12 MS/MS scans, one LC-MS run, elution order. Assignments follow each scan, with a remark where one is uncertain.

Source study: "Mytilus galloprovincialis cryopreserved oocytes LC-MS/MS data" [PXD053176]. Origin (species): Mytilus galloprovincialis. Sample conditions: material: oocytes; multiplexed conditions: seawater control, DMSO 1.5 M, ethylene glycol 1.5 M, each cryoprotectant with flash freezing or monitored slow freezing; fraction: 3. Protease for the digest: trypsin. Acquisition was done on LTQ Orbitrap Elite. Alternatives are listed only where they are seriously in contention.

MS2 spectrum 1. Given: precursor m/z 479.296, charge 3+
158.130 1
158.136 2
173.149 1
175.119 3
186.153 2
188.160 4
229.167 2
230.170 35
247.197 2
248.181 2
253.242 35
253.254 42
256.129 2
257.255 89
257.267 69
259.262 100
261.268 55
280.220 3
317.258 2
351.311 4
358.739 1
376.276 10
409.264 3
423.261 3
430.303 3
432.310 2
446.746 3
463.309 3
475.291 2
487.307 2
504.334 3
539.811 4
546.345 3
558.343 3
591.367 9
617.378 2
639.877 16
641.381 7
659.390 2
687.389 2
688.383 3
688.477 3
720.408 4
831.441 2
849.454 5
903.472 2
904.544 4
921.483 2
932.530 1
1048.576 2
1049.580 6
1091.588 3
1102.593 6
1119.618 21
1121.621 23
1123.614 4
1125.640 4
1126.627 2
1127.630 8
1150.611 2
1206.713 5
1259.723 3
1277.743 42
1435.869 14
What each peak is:
* 175.119 = y_1 +R
* 591.367 = y_4 +FRL
* 539.811 = y_8^2+
* 229.167 = b_2^2+ +K[+229.1629]V
* 423.261 = b_5^2+ +M[+15.9949]QL
* 1435.869 = p
* 230.170 = cleaved tag
Leading candidate: K[+229.1629]VM[+15.9949]QLFRLR
Confidence: doubtful, 15%
Could also be: [+229.1629]-TRTSTRQK[+229.1629] - doubtful, 10%
The fragments do not clearly separate these candidates.

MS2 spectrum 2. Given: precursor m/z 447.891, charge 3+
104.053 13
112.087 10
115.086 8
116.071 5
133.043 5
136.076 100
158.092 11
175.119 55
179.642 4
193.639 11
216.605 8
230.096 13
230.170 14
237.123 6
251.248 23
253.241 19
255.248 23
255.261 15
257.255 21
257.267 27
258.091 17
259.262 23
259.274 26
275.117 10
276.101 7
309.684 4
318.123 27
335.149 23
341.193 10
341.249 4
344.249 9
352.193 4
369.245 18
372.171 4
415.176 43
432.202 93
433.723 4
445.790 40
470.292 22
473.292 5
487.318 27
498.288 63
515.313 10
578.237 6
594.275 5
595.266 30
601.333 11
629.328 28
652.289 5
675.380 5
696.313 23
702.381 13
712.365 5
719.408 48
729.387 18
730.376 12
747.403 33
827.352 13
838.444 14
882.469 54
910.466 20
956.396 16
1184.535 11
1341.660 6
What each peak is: -
Leading candidate: unidentified

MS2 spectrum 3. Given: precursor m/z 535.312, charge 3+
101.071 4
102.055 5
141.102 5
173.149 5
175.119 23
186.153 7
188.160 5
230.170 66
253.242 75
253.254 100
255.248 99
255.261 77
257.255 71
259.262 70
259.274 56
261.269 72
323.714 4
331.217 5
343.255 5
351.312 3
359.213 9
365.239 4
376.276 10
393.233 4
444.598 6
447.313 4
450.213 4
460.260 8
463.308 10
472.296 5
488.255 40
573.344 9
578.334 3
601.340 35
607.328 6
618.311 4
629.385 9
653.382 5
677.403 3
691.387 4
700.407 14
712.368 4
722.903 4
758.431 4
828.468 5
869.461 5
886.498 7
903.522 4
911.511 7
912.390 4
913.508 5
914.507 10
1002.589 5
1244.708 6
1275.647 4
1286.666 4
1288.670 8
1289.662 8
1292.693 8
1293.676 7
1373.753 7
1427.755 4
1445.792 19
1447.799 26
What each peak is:
* 376.276 = y_1 +K[+229.1629]
* 691.387 = y_4 +EAD
* 359.213 = b_1 +[+229.1629]-E
* 488.255 = b_2 +E
* 601.340 = b_3 +L
* 700.407 = b_4 +V
* 331.217 = a_1
* 460.260 = a_2
* 573.344 = a_3
* 102.055 = imm. E
* 230.170 = cleaved tag
Leading candidate: [+229.1629]-EELVVIEADK[+229.1629] selected as M+1
Confidence: doubtful, 30%
Could also be: [+229.1629]-LEVEQSPTNK[+229.1629] selected as M+1 - doubtful, 5%
The fragments do not clearly separate these candidates.

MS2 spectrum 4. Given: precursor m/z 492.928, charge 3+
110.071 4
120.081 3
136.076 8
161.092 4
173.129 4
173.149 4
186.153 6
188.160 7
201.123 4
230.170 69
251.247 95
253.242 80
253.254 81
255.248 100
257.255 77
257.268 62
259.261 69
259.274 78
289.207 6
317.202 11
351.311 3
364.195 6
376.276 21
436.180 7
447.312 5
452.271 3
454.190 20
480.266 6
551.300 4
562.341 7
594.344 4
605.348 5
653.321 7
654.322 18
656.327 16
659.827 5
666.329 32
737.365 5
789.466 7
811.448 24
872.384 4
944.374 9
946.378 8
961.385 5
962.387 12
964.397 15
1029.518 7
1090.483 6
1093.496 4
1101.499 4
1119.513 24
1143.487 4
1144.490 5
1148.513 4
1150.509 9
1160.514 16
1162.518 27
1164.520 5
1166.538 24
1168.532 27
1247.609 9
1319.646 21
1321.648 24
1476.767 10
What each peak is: -
Leading candidate: no reliable match

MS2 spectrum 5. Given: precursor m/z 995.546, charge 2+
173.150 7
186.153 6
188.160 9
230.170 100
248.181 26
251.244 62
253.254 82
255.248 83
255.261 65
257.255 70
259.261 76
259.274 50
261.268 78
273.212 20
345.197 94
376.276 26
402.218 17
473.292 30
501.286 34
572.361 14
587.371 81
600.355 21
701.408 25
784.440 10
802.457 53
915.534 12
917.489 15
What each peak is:
* 376.276 = y_1 +K[+229.1629]
* 587.371 = y_3 +PN
* 917.489 = y_6 +NTN[+0.9840]
* 345.197 = b_1 +[+229.1629]-N[+0.9840]
* 402.218 = b_2 +G
* 501.286 = b_3 +V
* 600.355 = b_4 +V
* 701.408 = b_5 +T
* 802.457 = b_6 +T
* 915.534 = b_7 +I
* 784.440 = b_6-H2O
* 473.292 = a_3
* 572.361 = a_4
* 230.170 = cleaved tag
Leading candidate: [+229.1629]-N[+0.9840]GVVTTISANTN[+0.9840]PNK[+229.1629]
Confidence: leaning, 80%
Could also be: [+229.1629]-N[+0.9840]GVVTTISAN[+0.9840]TNPNK[+229.1629] - doubtful, 15%
Same sequence; the site is what is uncertain.
Protein: Hemicentin (MGAL_10B047027, A0A8B6FU41)

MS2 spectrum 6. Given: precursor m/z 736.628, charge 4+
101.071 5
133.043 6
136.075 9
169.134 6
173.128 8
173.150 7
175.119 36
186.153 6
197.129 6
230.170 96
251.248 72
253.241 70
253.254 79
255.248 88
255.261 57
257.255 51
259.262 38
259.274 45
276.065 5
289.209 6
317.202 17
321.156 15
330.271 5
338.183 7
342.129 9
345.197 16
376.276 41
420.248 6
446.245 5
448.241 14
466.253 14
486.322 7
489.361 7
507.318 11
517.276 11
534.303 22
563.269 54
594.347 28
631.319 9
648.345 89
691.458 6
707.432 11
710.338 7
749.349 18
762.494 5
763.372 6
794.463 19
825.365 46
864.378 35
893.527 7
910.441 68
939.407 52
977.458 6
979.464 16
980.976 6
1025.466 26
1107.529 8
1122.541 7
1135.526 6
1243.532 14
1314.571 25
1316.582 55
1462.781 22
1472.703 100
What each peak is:
* 376.276 = y_1 +K[+229.1629]
* 507.318 = y_2 +M
* 594.347 = y_3 +S
* 707.432 = y_4 +L
* 794.463 = y_5 +S
* 893.527 = y_6 +V
* 345.197 = b_1 +[+229.1629]-D
* 446.245 = b_2 +T
* 749.349 = b_5 +TSN[+0.9840]
* 864.378 = b_6 +D
* 977.458 = b_7 +I
* 1462.781 = b_9 +QK[+229.1629]
* 317.202 = a_1
* 101.071 = imm. Q
* 133.043 = imm. C(cam)
* 230.170 = cleaved tag
Leading candidate: [+229.1629]-DTTSN[+0.9840]DIQK[+229.1629]PEDSC[+57.0215]VSLSMK[+229.1629]
Confidence: fairly confident, 85%
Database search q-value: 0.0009 | Protein: VWFD domain-containing protein (MGAL_10B075027, A0A8B6DL53)

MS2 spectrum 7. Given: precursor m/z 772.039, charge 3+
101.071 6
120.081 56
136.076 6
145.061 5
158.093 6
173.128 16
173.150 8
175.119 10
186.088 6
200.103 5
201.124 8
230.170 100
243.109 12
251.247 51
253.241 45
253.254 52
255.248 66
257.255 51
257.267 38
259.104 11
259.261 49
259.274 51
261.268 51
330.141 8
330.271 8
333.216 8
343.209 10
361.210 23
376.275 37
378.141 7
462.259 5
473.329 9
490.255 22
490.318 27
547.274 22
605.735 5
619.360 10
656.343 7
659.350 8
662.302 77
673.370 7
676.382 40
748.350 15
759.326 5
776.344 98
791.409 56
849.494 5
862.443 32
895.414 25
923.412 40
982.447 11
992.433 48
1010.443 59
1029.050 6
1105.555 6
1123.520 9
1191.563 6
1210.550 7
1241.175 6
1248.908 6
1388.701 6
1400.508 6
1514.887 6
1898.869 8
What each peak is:
* 376.275 = y_1 +K[+229.1629]
* 490.318 = y_2 +N
* 619.360 = y_3 +E
* 676.382 = y_4 +G
* 791.409 = y_5 +N[+0.9840]
* 862.443 = y_6 +A
* 361.210 = b_1 +[+229.1629]-M
* 490.255 = b_2 +E
* 547.274 = b_3 +G
* 662.302 = b_4 +D
* 776.344 = b_5 +N
* 923.412 = b_6 +F
* 1010.443 = b_7 +S
* 1123.520 = b_8 +L
* 1210.550 = b_9 +S
* 659.350 = y_4-NH3
* 992.433 = b_7-H2O
* 333.216 = a_1
* 462.259 = a_2
* 748.350 = a_5
* 895.414 = a_6
* 982.447 = a_7
* 145.061 = internal SG
* 158.093 = internal NA-CO
* 173.128 = internal SL-CO
* 186.088 = internal NA
* 201.124 = internal SL
* 243.109 = internal GNA
* 259.104 = internal SGN
* 330.141 = internal SGNA
* 120.081 = imm. F
* 230.170 = cleaved tag
Leading candidate: [+229.1629]-MEGDNFSLSGNAAN[+0.9840]GENK[+229.1629]
Confidence: confident, 99%
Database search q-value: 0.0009 | Protein: VWFD domain-containing protein (MGAL_10B092382A, A0A8B6HNF8)

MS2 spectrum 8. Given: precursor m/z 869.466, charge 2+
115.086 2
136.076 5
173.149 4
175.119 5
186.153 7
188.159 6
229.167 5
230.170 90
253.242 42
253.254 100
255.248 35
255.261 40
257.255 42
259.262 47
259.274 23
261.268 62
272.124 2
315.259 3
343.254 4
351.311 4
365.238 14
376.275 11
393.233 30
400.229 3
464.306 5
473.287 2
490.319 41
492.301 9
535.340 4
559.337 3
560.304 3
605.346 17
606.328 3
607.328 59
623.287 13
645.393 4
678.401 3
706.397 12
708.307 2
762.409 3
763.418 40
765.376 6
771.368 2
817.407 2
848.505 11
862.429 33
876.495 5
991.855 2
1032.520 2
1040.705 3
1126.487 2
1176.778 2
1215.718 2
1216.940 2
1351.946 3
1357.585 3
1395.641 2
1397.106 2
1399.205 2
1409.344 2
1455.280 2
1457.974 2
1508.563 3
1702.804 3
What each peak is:
* 376.275 = y_1 +K[+229.1629]
* 490.319 = y_2 +N
* 605.346 = y_3 +N[+0.9840]
* 765.376 = y_4 +C[+57.0215]
* 862.429 = y_5 +P
* 393.233 = b_1 +[+229.1629]-Y
* 492.301 = b_2 +V
* 607.328 = b_3 +D
* 706.397 = b_4 +V
* 763.418 = b_5 +G
* 876.495 = b_6 +I
* 473.287 = y_2-NH3
* 365.238 = a_1
* 464.306 = a_2
* 678.401 = a_4
* 848.505 = a_6
* 272.124 = internal DVG
* 136.076 = imm. Y
* 230.170 = cleaved tag
Leading candidate: [+229.1629]-YVDVGIPC[+57.0215]N[+0.9840]NK[+229.1629]
Confidence: confident, 99%
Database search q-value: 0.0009 | Protein: Small ribosomal subunit protein uS2 (MGAL_10B014739, A0A8B6EKC0)

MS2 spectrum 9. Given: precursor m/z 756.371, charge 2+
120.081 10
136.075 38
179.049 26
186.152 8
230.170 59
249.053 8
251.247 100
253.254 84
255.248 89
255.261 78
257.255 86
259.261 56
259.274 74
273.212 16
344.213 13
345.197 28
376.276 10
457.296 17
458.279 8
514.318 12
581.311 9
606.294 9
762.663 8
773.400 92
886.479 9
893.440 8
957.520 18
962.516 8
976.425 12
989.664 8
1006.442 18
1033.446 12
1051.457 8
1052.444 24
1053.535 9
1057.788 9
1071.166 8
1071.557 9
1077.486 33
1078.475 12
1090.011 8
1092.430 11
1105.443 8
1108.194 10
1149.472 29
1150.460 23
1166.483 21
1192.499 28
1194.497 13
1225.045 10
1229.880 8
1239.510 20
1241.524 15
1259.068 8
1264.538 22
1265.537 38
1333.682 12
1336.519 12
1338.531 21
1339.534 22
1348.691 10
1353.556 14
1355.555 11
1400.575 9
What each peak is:
* 179.049 = y_1 +C[+57.0215]
* 344.213 = b_1 +[+229.1629]-N
* 457.296 = b_2 +I
* 514.318 = b_3 +G
* 773.400 = b_6 +SGD
* 886.479 = b_7 +I
* 957.520 = b_8 +A
* 1071.557 = b_9 +N
* 1333.682 = b_11 +YV
* 136.075 = imm. Y
* 230.170 = cleaved tag
Leading candidate: [+229.1629]-NIGSGDIANYVC[+57.0215]
Confidence: confident, 99%
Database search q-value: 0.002 | Protein: Hemicentin (MGAL_10B047027, A0A8B6FU41)

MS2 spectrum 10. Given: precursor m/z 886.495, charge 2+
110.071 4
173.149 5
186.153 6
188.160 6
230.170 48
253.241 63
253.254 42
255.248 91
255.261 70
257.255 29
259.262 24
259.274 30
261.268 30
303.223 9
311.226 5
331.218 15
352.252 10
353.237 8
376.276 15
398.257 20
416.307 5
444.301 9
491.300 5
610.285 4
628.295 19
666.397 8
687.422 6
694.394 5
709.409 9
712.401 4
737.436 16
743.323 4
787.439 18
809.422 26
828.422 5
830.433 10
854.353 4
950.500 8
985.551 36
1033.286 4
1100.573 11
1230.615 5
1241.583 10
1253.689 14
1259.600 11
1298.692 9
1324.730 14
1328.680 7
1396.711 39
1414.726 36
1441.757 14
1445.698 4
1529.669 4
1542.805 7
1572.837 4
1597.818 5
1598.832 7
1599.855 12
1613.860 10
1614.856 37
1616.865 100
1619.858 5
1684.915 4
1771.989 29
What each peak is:
* 376.276 = y_1 +K[+229.1629]
* 709.409 = y_4 +PVD[+21.9819]
* 985.551 = y_6 +YI
* 1100.573 = y_7 +D
* 1328.680 = y_9 +VE
* 1441.757 = y_10 +I
* 331.218 = b_1 +[+229.1629]-T
* 444.301 = b_2 +I
* 787.439 = b_5 +VED
* 950.500 = b_6 +Y
* 1396.711 = b_10
* 303.223 = a_1
* 416.307 = a_2
* 1771.989 = p
* 230.170 = cleaved tag
Leading candidate: [+229.1629]-TIVEDYIPVDK[+229.1629] + a sodium ion in place of a proton (+21.982 Da) (site open)
Confidence: fairly confident, 90%
Protein: ZP domain-containing protein (MGAL_10B092355A, A0A8B6GHH0)

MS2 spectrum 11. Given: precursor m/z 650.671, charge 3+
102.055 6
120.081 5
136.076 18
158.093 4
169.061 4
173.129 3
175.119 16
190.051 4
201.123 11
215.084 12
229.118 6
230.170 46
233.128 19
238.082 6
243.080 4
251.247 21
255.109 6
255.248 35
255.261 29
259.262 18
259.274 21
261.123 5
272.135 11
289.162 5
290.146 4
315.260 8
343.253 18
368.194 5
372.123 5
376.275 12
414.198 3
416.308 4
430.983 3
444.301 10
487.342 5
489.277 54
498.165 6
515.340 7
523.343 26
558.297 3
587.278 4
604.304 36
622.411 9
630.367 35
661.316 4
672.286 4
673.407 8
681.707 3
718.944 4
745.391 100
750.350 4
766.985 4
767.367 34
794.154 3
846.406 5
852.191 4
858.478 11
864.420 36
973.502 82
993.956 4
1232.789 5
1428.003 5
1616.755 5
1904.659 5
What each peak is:
* 175.119 = y_1 +R
* 289.162 = y_2 +N
* 489.277 = y_4 +SL
* 604.304 = y_5 +N[+0.9840]
* 767.367 = y_6 +Y
* 864.420 = y_7 +P
* 343.253 = b_1 +[+229.1629]-L
* 444.301 = b_2 +T
* 515.340 = b_3 +A
* 630.367 = b_4 +D
* 745.391 = b_5 +D
* 858.478 = b_6 +L
* 973.502 = b_7 +D
* 158.093 = y_1-NH3
* 272.135 = y_2-NH3
* 587.278 = y_5-NH3
* 846.406 = y_7-H2O
* 315.260 = a_1
* 416.308 = a_2
* 487.342 = a_3
* 173.129 = internal SL-CO
* 201.123 = internal SL
* 229.118 = internal DL
* 233.128 = internal PY-CO
* 261.123 = internal PY
* 136.076 = imm. Y
* 230.170 = cleaved tag
Leading candidate: [+229.1629]-LTADDLDLPYN[+0.9840]SLNR
Confidence: confident, 99%
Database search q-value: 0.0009 | Protein: Uncharacterized protein (MGAL_10B050746, A0A8B6G4M7)

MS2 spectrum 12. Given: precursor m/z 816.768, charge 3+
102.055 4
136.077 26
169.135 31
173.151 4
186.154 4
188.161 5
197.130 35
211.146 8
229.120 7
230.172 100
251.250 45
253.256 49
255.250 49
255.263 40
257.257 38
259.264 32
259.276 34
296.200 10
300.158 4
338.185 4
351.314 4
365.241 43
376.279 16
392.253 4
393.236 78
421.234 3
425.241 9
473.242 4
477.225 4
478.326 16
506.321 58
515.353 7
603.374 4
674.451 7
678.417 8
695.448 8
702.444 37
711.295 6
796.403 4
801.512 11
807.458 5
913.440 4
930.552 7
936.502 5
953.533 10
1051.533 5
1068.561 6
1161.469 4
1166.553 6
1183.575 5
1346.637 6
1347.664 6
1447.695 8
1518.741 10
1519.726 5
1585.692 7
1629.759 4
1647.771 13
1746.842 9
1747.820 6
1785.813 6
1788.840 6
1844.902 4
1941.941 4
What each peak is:
* 376.279 = y_1 +K[+229.1629]
* 695.448 = y_3 +YR
* 953.533 = y_5 +EE
* 1068.561 = y_6 +D
* 1183.575 = y_7 +D
* 1346.637 = y_8 +Y
* 1447.695 = y_9 +T
* 1518.741 = y_10 +A
* 1647.771 = y_11 +E
* 1746.842 = y_12 +V
* 393.236 = b_1 +[+229.1629]-Y
* 506.321 = b_2 +L
* 603.374 = b_3 +P
* 702.444 = b_4 +V
* 801.512 = b_5 +V
* 930.552 = b_6 +E
* 515.353 = y_2-NH3
* 678.417 = y_3-NH3
* 807.458 = y_4-NH3
* 936.502 = y_5-NH3
* 1051.533 = y_6-NH3
* 1166.553 = y_7-NH3
* 1629.759 = y_11-H2O
* 365.241 = a_1
* 478.326 = a_2
* 674.451 = a_4
* 169.135 = internal PV-CO
* 197.130 = internal PV
* 211.146 = internal LP
* 229.120 = internal VE
* 296.200 = internal PVV
* 300.158 = internal VEA
* 425.241 = internal PVVE
* 102.055 = imm. E
* 136.077 = imm. Y
* 230.172 = cleaved tag
Leading candidate: [+229.1629]-YLPVVEATYDDEEYRK[+229.1629]
Confidence: fairly confident, 90%
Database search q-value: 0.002 | Protein: Hemicentin (MGAL_10B047027, A0A8B6FU41)